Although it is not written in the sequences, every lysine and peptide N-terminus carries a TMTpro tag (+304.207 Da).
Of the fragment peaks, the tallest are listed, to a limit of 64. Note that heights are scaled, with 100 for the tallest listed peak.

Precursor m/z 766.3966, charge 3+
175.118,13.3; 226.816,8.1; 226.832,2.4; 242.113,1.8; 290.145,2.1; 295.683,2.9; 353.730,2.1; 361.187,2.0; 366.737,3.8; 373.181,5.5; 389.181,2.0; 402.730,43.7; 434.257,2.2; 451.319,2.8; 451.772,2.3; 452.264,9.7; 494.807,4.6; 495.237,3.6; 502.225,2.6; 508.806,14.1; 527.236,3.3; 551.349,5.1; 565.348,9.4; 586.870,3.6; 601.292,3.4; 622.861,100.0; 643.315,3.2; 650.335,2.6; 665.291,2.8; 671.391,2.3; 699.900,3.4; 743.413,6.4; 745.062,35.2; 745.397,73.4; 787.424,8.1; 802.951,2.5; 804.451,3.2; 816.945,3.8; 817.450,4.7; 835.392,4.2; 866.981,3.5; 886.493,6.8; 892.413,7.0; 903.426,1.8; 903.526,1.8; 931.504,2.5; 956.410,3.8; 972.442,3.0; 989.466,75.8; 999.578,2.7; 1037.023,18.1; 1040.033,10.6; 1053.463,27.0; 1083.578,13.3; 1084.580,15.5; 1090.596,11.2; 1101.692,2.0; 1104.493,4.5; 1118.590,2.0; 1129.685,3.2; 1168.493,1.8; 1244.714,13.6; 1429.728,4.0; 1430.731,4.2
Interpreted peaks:
- 175.118: y1
- 290.145: y2
- 665.291: y5
- 956.410: y8
- 1053.463: y9
- 527.236: y9^2
- 1168.493: y10
- 434.257: b1
- 295.683: b2^2
- 804.451: b4
- 402.730: b4^2
- 903.526: b5
- 452.264: b5^2
- 508.806: b6^2
- 1129.685: b7
- 565.348: b7^2
- 1244.714: b8
- 622.861: b8^2
- 671.391: b9^2
- 699.900: b10^2
- 743.413: b11^2
- 816.945: b12^2
- 373.181: y3-CH4SO
- 502.225: y4-CH4SO
- 601.292: y5-CH4SO
- 835.392: y7-CH4SO
- 892.413: y8-CH4SO
- 989.466: y9-CH4SO
- 495.237: y9-CH4SO^2
- 1104.493: y10-CH4SO
- 1429.728: y13-CH4SO
- 787.424: b4-NH3
- 886.493: b5-NH3
- 999.578: b6-NH3
- 1101.692: a7
- 745.062: p-CH4SO^3
- 242.113: int PGS
- 389.181: int PGSF
- 745.397: p-CH4SO^3 iso1
- 817.450: b12^2 iso1
- 1430.731: y13-CH4SO iso1
Candidate peptides:
#1 ERVDVLLDPGSFVEM[+15.9949]DR: very high
Modified residues: oxidation on M15
Molecular formula: C93[13C]7H162N24[15N]2O33S
Precursor error: -0.6 ppm
Share of listed intensity explained: 81%
Bonds covered: 13 of 16
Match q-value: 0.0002
Residues the ladder does not order: V3-D4, V13-M15

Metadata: In terms of species, the sample is from Bdellovibrio bacteriovorus HD100. The sample: strain: HD100 and K-12 MG1655; material: cell pellet; genotype: wild type; medium: Ca/HEPES buffer. The proteins were cleaved with trypsin. Instrument | Orbitrap Fusion Lumos.